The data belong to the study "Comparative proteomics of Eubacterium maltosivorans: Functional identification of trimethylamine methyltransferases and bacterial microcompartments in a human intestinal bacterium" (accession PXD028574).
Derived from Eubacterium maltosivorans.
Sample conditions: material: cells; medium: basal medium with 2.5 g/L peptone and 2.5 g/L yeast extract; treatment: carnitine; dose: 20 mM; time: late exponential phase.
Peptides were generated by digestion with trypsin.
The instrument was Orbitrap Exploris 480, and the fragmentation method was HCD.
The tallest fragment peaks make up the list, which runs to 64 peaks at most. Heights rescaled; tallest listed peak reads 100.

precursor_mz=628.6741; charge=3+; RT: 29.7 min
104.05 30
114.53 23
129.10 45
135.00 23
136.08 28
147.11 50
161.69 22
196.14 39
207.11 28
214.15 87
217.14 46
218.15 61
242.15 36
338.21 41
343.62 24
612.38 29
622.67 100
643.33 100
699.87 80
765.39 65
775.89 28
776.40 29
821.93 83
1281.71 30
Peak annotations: 147.11 y1; 218.15 y2; 643.33 y11^2; 699.87 y12^2; 765.39 y13^2; 821.93 y14^2; 242.15 b2; 129.10 y1-H2O; 338.21 b3-NH3; 775.89 b13-NH3^2; 214.15 a2; 622.67 precursor-H2O^3; 104.05 imm. M; 136.08 imm. Y; 776.40 b13-NH3^2 13C
Sequence: QILMISGVDRYYQVAK 0.90
Formula: C85H138N22O24S | Precursor error: +1.6 ppm | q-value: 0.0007 | Species: Eubacterium maltosivorans | Observed mass: 1883.000 Da